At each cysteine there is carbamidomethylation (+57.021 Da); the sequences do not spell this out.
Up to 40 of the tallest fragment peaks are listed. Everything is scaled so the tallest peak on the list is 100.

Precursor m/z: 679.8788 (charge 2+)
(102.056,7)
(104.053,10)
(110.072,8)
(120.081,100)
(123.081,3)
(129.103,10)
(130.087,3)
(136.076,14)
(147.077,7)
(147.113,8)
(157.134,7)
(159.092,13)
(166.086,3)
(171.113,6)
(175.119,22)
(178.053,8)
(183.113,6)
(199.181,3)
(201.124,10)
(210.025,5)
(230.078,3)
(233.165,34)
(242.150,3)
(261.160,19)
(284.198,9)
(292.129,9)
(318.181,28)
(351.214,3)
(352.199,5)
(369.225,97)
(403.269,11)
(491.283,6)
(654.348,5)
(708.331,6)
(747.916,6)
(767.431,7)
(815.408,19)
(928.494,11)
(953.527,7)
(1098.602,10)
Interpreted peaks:
mz,ion
175.119,y1 +R
369.225,y3 +PP
815.408,y7
928.494,y8 +I
1098.602,y10 +GL
261.160,b2 +FL
318.181,b3 +G
351.214,y3-18
352.199,y3-17
233.165,a2
171.113,LG internal
183.113,IS-18 internal
201.124,IS internal
284.198,LGL internal
104.053,immonium M
120.081,immonium F
Match: FLGLISMIDPPR, very high
Formula: C63H103N15O16S | Theoretical neutral mass: 1357.7428 Da | Precursor mass error: +0.2 ppm | Bonds covered: 6 of 11 | Neutral mass: 1357.743 Da

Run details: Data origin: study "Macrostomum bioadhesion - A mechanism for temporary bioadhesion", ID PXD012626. The sample was obtained from Macrostomum lignano. Recorded for this sample: strain: DV1; material: tail tissue; extract: deglycosylated. The protease here was trypsin. Mass spectrometer: Q Exactive. Fragmentation method: HCD.